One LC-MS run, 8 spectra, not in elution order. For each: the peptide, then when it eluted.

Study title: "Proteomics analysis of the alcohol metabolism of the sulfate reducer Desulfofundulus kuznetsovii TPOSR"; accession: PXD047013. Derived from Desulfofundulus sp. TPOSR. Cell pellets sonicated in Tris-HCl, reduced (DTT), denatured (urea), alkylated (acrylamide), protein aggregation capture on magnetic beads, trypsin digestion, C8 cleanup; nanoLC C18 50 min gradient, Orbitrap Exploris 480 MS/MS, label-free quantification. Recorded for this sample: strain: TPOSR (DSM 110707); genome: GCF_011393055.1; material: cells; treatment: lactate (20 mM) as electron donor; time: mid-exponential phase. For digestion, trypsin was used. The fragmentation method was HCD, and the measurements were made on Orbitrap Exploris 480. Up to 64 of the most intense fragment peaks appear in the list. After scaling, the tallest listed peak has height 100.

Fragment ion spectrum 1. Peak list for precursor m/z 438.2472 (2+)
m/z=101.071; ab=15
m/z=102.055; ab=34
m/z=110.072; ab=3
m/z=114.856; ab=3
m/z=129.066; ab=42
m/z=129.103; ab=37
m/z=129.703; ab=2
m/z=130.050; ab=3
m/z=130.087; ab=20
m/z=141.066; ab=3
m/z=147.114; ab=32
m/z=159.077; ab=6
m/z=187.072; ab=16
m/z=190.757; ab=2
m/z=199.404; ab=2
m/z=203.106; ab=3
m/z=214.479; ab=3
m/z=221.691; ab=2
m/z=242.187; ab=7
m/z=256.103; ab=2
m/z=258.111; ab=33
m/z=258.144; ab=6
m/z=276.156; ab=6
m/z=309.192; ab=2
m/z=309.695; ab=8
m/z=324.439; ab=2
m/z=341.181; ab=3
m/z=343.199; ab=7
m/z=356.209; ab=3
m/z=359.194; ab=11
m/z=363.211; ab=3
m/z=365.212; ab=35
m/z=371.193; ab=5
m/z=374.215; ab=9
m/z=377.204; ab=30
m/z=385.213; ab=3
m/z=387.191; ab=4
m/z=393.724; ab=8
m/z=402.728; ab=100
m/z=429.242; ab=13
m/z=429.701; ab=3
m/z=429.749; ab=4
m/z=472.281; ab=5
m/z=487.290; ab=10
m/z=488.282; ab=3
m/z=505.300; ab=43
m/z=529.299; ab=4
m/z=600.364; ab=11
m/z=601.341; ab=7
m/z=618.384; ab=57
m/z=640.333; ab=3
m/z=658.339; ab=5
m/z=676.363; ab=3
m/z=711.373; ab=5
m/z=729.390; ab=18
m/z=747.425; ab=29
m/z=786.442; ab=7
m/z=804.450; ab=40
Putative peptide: AGEIKTEK, probability 99%
Peak annotations: y7^2 402.73, y5 618.38, y4 505.30, b2 129.07, y7 804.45, y1-H2O 129.10, y6-H2O^2 365.21, Imm-E 102.06, b3 258.11, y1 147.11, y3 377.20, y6 747.43, y1-NH3 130.09, int GE 187.07, a2 101.07, prec-H2O^2 429.24, y3-H2O 359.19, y4-H2O 487.29, y6^2 374.22, y5^2 309.70, y7-H2O^2 393.72, y7-H2O 786.44, int IK 242.19, a4 343.20, int GE-CO 159.08, y2 276.16, y2-H2O 258.14, b7-H2O 711.37, int EIKT 472.28, b4 371.19
RT (min): 7.0

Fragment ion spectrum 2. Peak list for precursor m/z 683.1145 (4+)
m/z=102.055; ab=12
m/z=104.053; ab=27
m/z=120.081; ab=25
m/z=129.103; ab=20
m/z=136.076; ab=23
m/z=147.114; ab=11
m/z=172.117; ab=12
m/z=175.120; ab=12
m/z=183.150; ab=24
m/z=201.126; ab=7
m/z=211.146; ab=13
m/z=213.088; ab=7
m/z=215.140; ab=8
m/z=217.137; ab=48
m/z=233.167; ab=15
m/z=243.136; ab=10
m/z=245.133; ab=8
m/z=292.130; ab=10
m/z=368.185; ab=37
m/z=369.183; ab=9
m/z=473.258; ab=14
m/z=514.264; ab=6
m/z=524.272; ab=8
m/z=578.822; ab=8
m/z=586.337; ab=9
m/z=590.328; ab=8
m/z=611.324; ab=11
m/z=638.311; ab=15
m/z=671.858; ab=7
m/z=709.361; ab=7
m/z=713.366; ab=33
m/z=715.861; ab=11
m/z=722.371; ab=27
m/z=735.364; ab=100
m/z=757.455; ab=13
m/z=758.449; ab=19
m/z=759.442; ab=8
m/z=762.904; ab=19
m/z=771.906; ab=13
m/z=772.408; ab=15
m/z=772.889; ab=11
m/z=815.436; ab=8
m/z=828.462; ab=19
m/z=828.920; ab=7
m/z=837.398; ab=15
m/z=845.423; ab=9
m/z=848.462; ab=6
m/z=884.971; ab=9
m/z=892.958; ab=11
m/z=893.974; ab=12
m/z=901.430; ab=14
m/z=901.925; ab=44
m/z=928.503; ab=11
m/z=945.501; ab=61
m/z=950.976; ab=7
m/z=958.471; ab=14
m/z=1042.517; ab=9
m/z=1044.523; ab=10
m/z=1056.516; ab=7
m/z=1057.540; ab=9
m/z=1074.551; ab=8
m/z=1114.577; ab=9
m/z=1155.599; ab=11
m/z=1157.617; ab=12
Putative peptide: SKQEKDVIEVEGTVIEPLPNAMFR, probability 99%
Peak annotations: y6 735.36, y8 945.50, y6^2 368.19, b13-H2O^2 713.37, Imm-M 104.05, b13^2 722.37, Imm-F 120.08, int PL-CO 183.15, b15^2 828.46, b14-H2O^2 762.90, b14^2 M+1 772.41, y5 638.31, y8^2 473.26, b14^2 771.91, int PL 211.15, y1 175.12, Imm-E 102.06, b8 928.50, b16^2 892.96, int IE 243.14, b9 1057.54, b10^2 578.82, int IE-CO 215.14, b7 815.44, y4 524.27, y9 1074.55, int TV 201.13, b12^2 671.86, y9-H2O 1056.52
RT (min): 35.1

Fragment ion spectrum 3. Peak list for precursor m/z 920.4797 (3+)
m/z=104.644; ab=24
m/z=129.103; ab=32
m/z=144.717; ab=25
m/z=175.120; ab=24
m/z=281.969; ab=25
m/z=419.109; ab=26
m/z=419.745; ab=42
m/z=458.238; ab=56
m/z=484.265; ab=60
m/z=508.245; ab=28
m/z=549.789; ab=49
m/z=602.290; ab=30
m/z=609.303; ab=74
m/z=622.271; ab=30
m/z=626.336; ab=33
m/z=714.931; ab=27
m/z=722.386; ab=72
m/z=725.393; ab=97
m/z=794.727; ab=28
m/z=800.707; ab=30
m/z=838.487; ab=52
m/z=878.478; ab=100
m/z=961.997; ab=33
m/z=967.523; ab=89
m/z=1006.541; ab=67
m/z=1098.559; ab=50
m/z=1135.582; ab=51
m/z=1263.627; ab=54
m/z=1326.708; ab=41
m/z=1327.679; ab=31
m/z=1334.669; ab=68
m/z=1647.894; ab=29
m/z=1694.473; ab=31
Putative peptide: RSVDPAVLEMIDVAQEQGVITAFDR, probability 99%
Peak annotations: y8 878.48, b7 725.39, b9 967.52, y5 609.30, y6 722.39, y12 1334.67, y9 1006.54, b9^2 484.27, b4 458.24, y11 1263.63, b8 838.49, y10 1135.58, b10 1098.56, b10^2 549.79, b8^2 419.75, b6 626.34, y4 508.25, y1 175.12
RT (min): 48.5

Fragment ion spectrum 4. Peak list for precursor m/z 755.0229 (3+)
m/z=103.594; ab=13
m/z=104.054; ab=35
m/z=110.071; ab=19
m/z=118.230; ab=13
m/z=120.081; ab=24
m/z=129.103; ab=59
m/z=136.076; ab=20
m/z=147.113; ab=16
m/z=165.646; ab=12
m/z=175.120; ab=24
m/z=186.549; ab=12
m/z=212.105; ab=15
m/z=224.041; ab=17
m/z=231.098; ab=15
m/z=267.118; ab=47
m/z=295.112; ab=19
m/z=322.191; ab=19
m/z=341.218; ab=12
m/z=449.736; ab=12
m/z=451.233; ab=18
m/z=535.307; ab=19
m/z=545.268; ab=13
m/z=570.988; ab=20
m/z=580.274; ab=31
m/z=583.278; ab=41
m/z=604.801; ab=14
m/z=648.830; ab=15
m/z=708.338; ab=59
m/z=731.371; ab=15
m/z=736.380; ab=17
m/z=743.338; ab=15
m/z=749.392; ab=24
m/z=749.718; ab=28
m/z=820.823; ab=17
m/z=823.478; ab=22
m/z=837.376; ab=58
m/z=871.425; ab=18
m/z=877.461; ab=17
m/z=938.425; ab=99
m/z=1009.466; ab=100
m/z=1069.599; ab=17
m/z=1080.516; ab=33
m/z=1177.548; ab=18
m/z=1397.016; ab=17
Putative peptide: MYEKLAGMTGTAATEQEEFR, probability 99%
Peak annotations: y8 1009.47, y7 938.43, y5 708.34, y6 837.38, a2 267.12, b11-H2O^2 583.28, Imm-M 104.05, y9 1080.52, y4 580.27, Imm-F 120.08, y1 175.12, Imm-Y 136.08, y2 322.19, b2 295.11, y3 451.23, b6 736.38, int TE 231.10
RT (min): 26.9

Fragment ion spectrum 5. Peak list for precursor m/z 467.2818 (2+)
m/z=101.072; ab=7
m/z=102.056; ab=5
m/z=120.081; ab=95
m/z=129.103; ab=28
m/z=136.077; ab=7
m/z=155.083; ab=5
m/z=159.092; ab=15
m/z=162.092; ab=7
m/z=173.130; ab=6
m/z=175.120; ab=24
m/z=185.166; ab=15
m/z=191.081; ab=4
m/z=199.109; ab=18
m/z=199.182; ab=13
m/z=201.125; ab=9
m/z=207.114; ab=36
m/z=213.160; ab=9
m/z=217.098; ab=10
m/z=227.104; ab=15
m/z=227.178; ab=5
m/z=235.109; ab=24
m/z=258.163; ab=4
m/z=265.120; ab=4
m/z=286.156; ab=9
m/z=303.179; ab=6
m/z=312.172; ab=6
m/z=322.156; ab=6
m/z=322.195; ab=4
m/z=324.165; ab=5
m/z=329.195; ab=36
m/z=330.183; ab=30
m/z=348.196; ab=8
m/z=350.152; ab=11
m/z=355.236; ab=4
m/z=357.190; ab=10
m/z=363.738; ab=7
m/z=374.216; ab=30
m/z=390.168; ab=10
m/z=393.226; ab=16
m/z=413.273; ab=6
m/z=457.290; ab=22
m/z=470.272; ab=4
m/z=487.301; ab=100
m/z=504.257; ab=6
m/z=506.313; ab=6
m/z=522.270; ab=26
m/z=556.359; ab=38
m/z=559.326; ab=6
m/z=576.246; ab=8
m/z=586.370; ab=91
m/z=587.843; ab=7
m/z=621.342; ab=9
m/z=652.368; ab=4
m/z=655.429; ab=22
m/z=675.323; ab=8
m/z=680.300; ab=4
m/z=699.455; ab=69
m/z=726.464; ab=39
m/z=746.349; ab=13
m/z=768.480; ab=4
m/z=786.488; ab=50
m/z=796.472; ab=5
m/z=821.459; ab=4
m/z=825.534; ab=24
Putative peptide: FSLVLAQR, probability 99%
Peak annotations: y4 487.30, Imm-F 120.08, y5 586.37, y6 699.46, y7 786.49, a2 207.11, y3 374.22, b3-H2O 330.18, y1 175.12, b2 235.11, int LV-CO 185.17, b2-H2O 217.10, y3-NH3 357.19, int LV 213.16, int SL 201.13, b3 348.20, Imm-Q 101.07, y2 303.18, int SL-CO 173.13, y7-H2O 768.48, y4-NH3 470.27
Probable second peptide in the scan: LLQVIDKHTSIVEAFR, 4+, precursor 468.02. Ions: b2 227.18, b3 355.24, y3 393.23, y4 522.27, y5 621.34, y7 821.46
RT (min): 29.3

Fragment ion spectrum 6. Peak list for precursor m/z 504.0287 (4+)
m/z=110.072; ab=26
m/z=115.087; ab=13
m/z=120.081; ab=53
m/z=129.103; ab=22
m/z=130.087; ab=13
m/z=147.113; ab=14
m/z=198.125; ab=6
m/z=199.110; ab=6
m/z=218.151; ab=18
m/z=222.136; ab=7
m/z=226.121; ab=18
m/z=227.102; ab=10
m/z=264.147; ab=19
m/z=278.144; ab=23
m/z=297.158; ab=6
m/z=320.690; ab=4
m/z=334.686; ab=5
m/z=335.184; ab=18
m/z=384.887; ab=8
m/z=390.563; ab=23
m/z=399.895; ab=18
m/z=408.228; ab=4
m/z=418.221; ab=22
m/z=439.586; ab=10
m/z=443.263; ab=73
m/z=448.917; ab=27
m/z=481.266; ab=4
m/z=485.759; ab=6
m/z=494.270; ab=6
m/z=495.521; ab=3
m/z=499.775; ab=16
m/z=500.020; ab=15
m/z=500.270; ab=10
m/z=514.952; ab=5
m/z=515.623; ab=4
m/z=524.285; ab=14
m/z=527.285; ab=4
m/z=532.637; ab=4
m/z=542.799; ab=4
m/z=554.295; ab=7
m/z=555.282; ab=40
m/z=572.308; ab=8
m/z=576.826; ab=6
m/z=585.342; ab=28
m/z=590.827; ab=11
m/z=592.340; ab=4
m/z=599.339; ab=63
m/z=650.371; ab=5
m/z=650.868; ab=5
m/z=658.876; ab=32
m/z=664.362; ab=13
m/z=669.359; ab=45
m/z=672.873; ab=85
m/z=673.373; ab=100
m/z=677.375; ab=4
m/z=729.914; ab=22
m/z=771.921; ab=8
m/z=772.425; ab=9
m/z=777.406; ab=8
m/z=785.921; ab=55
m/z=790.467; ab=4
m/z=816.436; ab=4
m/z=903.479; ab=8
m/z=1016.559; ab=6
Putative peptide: RFNHLYRPIFPEPQAK, probability 99%
Peak annotations: y11^2 673.37, b10^2 672.87, y4 443.26, b9^2 599.34, b12^2 785.92, Imm-F 120.08, y6 669.36, b4 555.28, b10^3 448.92, Imm-H 110.07, b4^2 278.14, y1-H2O 129.10, b3 418.22, y12^2 729.91, y2 218.15, int PQ 226.12, b9^3 399.90, y6^2 335.18, prec-NH3^4 499.78, b12^3 524.29, y1 147.11, y1-NH3 130.09, b10-NH3^2 664.36, b9-NH3^2 590.83, int PE 227.10, b12-NH3^2 777.41, y5 572.31, y5-H2O 554.30, y4^2 222.14, int PQA 297.16, int PQ-CO 198.13, int PE-CO 199.11, b7^2 494.27, b7-NH3^2 485.76, b5^2 334.69, a4 527.29, b11^3 481.27, b8^2 542.80, y13^3 532.64, y7 816.44
RT (min): 23.1

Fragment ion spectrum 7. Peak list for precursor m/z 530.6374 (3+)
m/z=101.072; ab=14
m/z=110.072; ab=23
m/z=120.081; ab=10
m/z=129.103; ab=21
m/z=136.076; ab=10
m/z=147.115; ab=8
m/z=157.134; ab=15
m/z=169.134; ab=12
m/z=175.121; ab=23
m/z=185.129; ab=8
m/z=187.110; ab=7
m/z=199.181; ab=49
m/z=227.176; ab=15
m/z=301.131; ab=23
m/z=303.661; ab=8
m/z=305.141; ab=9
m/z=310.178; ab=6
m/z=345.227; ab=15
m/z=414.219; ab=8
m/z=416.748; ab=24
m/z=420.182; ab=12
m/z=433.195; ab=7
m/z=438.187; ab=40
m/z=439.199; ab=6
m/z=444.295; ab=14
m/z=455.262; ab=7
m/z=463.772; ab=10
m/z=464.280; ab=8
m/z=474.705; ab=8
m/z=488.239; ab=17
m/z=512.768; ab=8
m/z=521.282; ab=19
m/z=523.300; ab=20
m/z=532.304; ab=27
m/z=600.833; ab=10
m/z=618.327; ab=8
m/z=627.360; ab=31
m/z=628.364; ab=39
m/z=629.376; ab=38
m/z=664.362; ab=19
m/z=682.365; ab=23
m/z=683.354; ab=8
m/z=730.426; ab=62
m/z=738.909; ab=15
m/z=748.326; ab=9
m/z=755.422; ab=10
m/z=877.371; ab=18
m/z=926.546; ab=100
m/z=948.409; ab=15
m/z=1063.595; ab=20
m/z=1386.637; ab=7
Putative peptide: LLYHHPVTGQVVAR, probability 99%
Peak annotations: y9 926.55, y7 730.43, a2 199.18, int YHH 438.19, y6 629.38, y10^2 532.30, y12^2 682.37, int YH 301.13, y1 175.12, Imm-H 110.07, y10 1063.60, y10-H2O^2 523.30, b5 664.36, y3 345.23, y13^2 738.91, b2 227.18, Imm-Q 101.07, y4 444.30, y9^2 463.77, Imm-Y 136.08, y11^2 600.83, y9-NH3^2 455.26
RT (min): 15.3

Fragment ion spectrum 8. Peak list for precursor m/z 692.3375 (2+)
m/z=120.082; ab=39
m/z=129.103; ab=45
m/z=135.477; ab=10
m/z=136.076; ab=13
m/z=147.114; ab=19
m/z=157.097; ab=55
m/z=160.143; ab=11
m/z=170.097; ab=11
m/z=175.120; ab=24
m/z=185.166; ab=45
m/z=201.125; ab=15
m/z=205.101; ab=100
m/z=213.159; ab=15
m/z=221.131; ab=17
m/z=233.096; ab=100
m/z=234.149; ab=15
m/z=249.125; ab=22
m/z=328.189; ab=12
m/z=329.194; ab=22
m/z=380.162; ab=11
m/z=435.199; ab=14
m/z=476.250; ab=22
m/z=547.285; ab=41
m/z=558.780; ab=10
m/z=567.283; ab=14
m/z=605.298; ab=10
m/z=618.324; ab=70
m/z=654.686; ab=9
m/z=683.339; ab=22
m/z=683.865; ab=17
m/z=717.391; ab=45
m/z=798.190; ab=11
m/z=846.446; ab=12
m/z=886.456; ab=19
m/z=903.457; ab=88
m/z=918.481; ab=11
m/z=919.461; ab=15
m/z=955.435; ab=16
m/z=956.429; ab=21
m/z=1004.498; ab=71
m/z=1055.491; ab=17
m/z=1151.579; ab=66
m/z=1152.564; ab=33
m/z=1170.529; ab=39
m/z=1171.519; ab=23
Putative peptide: TMFTGEVAANQSK, probability 99%
Peak annotations: b2 233.10, a2 205.10, y9 903.46, y10 1004.50, y6 618.32, y11 1151.58, y7 717.39, y1-H2O 129.10, y5 547.29, Imm-F 120.08, y4 476.25, prec-H2O^2 683.34, int FT 249.13, y1 147.11, int FT-CO 221.13, y2 234.15, y11-H2O^2 567.28, y8 846.45, b3 380.16
RT (min): 20.3